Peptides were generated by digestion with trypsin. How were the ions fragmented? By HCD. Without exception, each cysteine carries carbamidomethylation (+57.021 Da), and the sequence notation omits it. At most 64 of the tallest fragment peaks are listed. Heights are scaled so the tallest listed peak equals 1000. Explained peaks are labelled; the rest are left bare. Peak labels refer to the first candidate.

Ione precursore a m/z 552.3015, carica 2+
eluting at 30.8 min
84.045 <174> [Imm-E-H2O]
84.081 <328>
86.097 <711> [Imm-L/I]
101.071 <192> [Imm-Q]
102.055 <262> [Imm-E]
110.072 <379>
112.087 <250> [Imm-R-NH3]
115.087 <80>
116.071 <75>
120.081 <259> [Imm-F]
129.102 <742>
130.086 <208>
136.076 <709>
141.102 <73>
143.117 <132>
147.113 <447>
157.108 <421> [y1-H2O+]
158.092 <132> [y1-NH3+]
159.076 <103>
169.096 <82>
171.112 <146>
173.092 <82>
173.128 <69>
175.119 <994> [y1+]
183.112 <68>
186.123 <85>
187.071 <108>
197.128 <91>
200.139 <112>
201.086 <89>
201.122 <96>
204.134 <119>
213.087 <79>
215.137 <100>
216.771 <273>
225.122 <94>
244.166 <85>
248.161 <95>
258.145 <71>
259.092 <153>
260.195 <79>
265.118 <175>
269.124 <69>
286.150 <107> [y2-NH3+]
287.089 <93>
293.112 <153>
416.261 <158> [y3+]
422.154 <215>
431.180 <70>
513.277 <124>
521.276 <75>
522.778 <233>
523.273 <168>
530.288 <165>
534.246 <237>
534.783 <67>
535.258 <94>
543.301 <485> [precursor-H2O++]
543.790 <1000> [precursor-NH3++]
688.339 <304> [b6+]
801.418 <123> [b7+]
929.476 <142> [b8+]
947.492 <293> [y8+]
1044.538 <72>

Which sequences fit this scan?
RPTFGELQR (99%)

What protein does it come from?
tRNA endonuclease ANKZF1 (Ankzf1, Q80UU1), residues 354 to 362.

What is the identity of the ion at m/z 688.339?
The identity of the m/z 688.339 peak is b6+: the first 6 residues (RPTFGE), charge 1+.

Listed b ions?
b6, b7 and b8.

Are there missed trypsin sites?
None present.